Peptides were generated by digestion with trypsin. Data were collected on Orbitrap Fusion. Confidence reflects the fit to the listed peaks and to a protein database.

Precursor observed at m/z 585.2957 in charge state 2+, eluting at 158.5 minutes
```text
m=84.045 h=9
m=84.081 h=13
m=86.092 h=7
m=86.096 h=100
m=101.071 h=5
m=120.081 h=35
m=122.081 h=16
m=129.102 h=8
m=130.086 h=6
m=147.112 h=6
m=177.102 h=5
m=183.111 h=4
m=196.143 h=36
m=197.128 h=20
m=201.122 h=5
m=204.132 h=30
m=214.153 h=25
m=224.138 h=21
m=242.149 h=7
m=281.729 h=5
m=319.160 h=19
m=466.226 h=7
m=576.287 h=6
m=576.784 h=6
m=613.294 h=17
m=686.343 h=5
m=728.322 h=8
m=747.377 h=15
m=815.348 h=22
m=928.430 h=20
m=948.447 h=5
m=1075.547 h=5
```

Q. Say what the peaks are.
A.
- y1 +K, 147.11
- y2 +G, 204.13
- y3 +D, 319.16
- y4 +F, 466.23
- y5 +F, 613.29
- y6 +D, 728.32
- y7 +S, 815.35
- y8 +L, 928.43
- b2 +QL, 242.15
- y1-H2O, 129.10
- y1-NH3, 130.09
- b2-H2O, 224.14
- b6-H2O, 686.34
- b8-H2O, 948.45
- a1, 101.07
- a2, 214.15
- precursor-H2O++, 576.29
- precursor-NH3++, 576.78
- int LS-H2O, 183.11
- int LS, 201.12
- Q-NH3 immonium, 84.05
- K-NH3 immonium, 84.08
- L/I immonium, 86.10
- F immonium, 120.08

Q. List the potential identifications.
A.
  QLLSDFFDGK 0.99

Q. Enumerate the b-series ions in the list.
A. b2.

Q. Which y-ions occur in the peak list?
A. y1, y2, y3, y4, y5, y6, y7 and y8.

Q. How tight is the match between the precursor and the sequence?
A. Compared with the calculated m/z (585.2955), the error amounts to +0.3 ppm.